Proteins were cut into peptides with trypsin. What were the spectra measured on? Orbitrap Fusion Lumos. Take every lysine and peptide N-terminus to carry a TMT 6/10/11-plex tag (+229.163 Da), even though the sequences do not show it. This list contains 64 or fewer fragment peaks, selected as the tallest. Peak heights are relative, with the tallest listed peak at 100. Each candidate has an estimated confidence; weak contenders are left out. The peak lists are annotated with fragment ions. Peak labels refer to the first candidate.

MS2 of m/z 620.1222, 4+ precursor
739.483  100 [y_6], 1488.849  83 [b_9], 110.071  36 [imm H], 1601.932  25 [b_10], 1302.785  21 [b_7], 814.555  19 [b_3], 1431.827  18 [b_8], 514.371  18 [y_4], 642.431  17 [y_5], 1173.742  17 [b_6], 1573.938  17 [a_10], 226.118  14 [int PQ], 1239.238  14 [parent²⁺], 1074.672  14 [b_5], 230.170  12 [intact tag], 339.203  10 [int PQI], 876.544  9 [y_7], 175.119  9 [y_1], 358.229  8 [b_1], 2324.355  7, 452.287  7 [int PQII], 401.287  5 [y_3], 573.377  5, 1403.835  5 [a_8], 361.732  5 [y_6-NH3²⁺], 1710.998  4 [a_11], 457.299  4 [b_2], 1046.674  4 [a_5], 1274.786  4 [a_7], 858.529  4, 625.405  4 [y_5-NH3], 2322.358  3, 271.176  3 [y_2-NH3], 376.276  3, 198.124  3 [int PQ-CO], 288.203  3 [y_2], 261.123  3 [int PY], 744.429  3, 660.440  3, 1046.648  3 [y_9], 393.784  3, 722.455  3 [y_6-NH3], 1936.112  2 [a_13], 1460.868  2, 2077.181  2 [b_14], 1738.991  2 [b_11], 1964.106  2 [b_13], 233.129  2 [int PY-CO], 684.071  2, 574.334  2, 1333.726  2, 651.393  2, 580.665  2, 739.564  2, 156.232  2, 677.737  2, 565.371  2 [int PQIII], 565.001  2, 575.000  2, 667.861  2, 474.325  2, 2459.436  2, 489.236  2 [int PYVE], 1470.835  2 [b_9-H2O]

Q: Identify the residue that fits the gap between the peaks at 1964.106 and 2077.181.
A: A difference of 113.075 is observed; it matches leucine or isoleucine (L/I), residue mass 113.084.

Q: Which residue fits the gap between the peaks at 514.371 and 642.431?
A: Gap: 128.060 | Match: glutamine (Q) | Residue mass: 128.059

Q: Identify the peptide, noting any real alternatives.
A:
  QVKPYVEEGLHPQIIIR, 0.99

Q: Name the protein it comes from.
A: T-complex protein 1 subunit eta (LOC119876513, A0A8C0SV37), residues 107 to 123; the same sequence is also encoded elsewhere (other genes: 1).